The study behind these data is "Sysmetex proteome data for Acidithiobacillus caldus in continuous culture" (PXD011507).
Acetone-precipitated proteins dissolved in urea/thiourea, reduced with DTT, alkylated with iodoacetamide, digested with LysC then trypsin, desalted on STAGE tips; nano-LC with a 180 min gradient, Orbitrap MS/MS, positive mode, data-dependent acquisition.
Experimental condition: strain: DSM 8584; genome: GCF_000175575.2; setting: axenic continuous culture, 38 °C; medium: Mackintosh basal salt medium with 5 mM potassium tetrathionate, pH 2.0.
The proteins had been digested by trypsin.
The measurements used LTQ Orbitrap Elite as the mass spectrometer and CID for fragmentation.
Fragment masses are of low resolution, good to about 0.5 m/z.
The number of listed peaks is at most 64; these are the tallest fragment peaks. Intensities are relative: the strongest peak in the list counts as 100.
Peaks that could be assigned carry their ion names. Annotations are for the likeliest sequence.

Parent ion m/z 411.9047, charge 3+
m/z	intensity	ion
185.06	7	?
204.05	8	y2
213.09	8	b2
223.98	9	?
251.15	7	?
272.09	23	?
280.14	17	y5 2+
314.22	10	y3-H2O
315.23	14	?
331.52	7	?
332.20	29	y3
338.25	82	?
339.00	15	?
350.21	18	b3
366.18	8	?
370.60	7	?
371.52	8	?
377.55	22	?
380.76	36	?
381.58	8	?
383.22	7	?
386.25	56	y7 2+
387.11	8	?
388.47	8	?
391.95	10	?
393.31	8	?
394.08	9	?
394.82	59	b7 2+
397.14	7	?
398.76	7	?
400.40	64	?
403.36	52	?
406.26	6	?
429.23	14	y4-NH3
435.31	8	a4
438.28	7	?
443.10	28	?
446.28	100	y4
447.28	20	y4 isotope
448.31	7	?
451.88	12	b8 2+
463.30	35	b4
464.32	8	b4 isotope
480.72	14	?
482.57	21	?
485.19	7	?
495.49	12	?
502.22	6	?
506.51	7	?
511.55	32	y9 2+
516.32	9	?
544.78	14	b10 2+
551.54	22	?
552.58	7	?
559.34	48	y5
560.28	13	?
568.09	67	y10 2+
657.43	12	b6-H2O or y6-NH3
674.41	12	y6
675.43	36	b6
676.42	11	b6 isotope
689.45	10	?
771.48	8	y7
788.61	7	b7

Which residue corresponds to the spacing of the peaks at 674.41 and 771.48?
The residue matching the gap of 97.07 is proline (P), residue mass 97.05.

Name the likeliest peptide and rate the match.
VLHIPDLNQGK [99%]

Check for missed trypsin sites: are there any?
No site was missed.

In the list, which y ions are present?
y2, y3, y4, y5, y6, y7, y9 and y10.